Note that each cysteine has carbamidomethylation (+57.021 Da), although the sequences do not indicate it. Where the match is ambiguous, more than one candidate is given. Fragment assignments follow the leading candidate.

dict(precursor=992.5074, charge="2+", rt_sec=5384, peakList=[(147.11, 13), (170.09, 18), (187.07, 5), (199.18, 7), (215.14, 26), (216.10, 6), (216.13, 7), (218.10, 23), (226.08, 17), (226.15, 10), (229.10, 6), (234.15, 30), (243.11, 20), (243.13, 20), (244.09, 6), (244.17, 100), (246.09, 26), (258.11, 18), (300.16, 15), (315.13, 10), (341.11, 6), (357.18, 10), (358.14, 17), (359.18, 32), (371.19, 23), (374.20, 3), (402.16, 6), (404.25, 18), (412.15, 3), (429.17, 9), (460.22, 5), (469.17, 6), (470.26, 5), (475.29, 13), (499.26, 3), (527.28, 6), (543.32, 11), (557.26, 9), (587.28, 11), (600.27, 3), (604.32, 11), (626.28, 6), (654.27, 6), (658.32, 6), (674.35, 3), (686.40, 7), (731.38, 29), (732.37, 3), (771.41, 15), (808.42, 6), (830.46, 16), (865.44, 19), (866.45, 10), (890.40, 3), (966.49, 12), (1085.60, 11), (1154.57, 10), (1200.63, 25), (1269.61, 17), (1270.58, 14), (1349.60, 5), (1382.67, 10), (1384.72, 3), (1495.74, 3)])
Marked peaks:
m/z 244.17: y2
m/z 731.38: y7
m/z 215.14: a2
m/z 1200.63: y12
m/z 371.19: int(AIDA)
m/z 243.13: b2
m/z 258.11: int(DAA)
m/z 358.14: int(NQD)
m/z 300.16: int(DAI)
m/z 147.11: y1
m/z 543.32: y5
m/z 1085.60: y11
m/z 226.15: y2-H2O
m/z 1154.57: b11
m/z 357.18: b3
m/z 315.13: int(QDA)
m/z 654.27: b6-NH3
m/z 674.35: y6
m/z 600.27: b5
Top hit: LENQDAIDAAIVGMLADPK
Confidence: 50%
Other contenders: IENQDAIDAAIVGMLADPK (confidence 50%)
Neutral mass: 1983.000 Da

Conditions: The sample was sourced from Arabidopsis thaliana. The protease here was trypsin. Measured on Q Exactive.